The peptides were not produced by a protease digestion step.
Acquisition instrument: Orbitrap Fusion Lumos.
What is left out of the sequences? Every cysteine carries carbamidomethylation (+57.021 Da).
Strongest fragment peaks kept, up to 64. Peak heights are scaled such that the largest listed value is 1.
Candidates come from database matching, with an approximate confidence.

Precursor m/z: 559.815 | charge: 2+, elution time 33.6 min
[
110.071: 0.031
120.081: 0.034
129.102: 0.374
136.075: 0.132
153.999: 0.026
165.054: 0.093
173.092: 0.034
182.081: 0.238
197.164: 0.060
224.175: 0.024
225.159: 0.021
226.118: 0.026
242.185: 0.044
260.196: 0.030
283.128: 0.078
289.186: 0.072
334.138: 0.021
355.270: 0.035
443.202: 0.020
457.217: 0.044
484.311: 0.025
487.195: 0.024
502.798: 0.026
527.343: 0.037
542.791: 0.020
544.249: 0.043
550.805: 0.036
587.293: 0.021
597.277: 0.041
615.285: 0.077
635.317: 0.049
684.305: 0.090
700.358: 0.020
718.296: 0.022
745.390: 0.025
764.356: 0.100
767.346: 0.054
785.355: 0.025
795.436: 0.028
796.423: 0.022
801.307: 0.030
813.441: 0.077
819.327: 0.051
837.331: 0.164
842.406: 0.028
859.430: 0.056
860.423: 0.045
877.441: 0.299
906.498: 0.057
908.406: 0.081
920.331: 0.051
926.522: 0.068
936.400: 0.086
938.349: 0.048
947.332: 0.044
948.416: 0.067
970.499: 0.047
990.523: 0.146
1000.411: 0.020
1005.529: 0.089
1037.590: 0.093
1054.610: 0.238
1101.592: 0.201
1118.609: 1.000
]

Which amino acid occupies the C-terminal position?
L/I, leucine or isoleucine.

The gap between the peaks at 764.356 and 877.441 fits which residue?
The peaks are 113.085 apart, matching leucine or isoleucine (L/I) with residue mass 113.084.

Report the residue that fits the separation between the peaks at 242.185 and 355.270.
Difference 113.085, in line with leucine or isoleucine (L/I) (residue mass 113.084).

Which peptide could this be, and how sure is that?
KLLENM(ox)NKL [0.99]

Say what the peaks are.
224.175 b2-H2O+, 225.159 b2-NH3+, 242.185 b2+, 260.196 y2+, 355.270 b3+, 484.311 b4+, 550.805 precursor-H2O++, 635.317 y5+, 700.358 y6-CH4SO+, 745.390 b6+, 764.356 y6+, 795.436 b7-CH4SO+, 813.441 y7-CH4SO+, 842.406 b7-NH3+, 859.430 b7+, 860.423 y7-NH3+, 877.441 y7+, 926.522 y8-CH4SO+, 970.499 b8-NH3+, 990.523 y8+

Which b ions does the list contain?
b2, b3, b4, b6 and b7.